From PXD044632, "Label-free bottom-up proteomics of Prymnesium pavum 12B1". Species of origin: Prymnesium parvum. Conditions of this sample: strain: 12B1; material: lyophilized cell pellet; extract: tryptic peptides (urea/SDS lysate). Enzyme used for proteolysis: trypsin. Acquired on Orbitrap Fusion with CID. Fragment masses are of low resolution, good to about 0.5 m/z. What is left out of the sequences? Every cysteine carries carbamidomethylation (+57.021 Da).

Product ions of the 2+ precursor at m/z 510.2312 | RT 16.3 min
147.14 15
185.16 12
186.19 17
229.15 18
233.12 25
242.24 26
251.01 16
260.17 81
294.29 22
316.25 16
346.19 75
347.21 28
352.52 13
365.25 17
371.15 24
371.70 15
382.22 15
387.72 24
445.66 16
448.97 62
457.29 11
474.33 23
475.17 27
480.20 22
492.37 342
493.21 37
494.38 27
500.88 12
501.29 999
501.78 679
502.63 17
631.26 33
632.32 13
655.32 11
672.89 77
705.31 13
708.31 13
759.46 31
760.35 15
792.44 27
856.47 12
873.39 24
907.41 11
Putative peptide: EMQHEAFK, 0.99
Elemental formula: C44H66N12O14S | Theoretical neutral mass: 1018.4542 Da | Error: -6.2 ppm | Explained intensity: 41% | Observed mass: 1018.448 Da
Peak annotations: 147.14 [y1 +K] | 294.29 [y2 +F] | 365.25 [y3 +A] | 631.26 [y5 +HE] | 759.46 [y6 +Q] | 655.32 [b5] | 873.39 [b7 +AF] | 371.15 [b3-18] | 233.12 [a2] | 501.29 [precursor-18(2+)] | 632.32 [y5 isotope] | 760.35 [y6 isotope]